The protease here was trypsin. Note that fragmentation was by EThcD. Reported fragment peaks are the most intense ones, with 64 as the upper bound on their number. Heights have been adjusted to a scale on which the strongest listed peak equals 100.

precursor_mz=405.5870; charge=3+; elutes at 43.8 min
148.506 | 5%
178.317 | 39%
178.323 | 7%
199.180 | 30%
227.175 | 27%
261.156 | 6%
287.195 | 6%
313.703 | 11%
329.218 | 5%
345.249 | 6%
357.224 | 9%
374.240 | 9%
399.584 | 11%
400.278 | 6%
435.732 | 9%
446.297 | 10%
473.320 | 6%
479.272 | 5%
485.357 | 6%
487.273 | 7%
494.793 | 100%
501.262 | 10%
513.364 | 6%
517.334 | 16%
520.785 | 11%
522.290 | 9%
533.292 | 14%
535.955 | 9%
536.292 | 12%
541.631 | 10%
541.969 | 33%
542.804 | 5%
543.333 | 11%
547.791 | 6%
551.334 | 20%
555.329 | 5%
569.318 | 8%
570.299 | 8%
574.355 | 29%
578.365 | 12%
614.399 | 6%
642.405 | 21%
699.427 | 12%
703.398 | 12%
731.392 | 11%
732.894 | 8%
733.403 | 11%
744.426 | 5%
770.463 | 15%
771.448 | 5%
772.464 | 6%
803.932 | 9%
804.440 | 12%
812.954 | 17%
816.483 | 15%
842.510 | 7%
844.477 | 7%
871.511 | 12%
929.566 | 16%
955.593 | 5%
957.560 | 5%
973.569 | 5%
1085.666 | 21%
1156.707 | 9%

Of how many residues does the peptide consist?
The peptide has 11 residues.

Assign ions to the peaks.
mz,ion
199.180,a2
227.175,b2
287.195,z2
345.249,c3
399.584,prec-H2O+++
400.278,z3
446.297,c4
494.793,y9++
513.364,z4
517.334,c5
543.333,c10++
551.334,y10++
574.355,c6
642.405,z5
699.427,z6
703.398,c7
770.463,z7
816.483,c8
871.511,z8
929.566,c9
973.569,z9+H
1085.666,c10

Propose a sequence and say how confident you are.
IITTAGEILRK (0.99)